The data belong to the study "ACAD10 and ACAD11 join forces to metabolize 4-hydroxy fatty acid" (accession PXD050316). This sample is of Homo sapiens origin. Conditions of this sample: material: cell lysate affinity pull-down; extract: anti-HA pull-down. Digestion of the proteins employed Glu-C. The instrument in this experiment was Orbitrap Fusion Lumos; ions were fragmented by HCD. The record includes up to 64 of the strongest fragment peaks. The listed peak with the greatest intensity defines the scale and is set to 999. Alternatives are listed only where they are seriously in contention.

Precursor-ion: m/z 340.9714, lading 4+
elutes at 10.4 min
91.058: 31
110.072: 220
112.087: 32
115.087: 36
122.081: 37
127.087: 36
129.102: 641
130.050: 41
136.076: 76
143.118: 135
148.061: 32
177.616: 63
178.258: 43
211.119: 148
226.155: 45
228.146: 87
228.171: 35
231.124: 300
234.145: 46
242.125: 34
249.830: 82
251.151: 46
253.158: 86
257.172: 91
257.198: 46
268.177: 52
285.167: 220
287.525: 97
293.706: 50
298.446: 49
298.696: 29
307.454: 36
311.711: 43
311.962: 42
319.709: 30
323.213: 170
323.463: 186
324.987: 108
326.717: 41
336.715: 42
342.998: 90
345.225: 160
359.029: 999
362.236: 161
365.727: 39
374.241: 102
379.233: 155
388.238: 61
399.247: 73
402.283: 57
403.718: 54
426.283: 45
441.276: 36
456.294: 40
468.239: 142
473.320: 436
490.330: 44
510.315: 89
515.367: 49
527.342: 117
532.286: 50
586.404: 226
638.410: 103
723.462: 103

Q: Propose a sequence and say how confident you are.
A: ARGPKKHLKRVA (prob. 99%)

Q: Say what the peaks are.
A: y3 +RVA at 345.225, y4 +K at 473.320, y5 +L at 586.404, y5++ at 293.706, y6 +H at 723.462, y6++ at 362.236, y7++ +K at 426.283, y8++ +K at 490.330, y11++++ +RGP at 323.213, b2 +AR at 228.146, b3 +G at 285.167, b5 +PK at 510.315, b6 +K at 638.410, b6++ at 319.709, b7++ +H at 388.238, y4-NH3 at 456.294, b2-NH3 at 211.119, b7-H2O++ at 379.233, a3 at 257.172, precursor-NH3++++ at 336.715, imm. H at 110.072, imm. R-NH3 at 112.087, y11++++ iso1 at 323.463